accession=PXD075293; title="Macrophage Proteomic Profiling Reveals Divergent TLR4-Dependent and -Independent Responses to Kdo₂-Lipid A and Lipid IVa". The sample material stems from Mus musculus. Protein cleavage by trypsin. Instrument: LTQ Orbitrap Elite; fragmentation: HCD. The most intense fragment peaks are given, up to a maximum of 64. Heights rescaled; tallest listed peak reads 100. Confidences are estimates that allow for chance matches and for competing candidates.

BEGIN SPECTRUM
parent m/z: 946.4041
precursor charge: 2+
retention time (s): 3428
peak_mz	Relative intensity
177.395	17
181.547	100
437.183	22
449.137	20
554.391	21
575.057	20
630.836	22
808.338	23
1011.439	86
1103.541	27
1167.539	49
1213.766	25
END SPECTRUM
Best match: IYC(+57.02)C(+57.02)GAGVAADTEM(+15.99)TTR
ID confidence: 0.90
Lower-ranked matches: none
PTMs: carbamidomethylation on C3, carbamidomethylation on C4 and oxidation on M14 | Chemical formula: C75H122N22O29S3 | Theoretical neutral mass: 1890.7910 Da | Precursor error: +1.4 ppm | Bonds covered: 4 of 16 | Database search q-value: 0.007 | Taxon: Mus musculus
Ions assigned: b3+ (437.18); y15++ (808.34); y9+ (1011.44); y11+ (1167.54)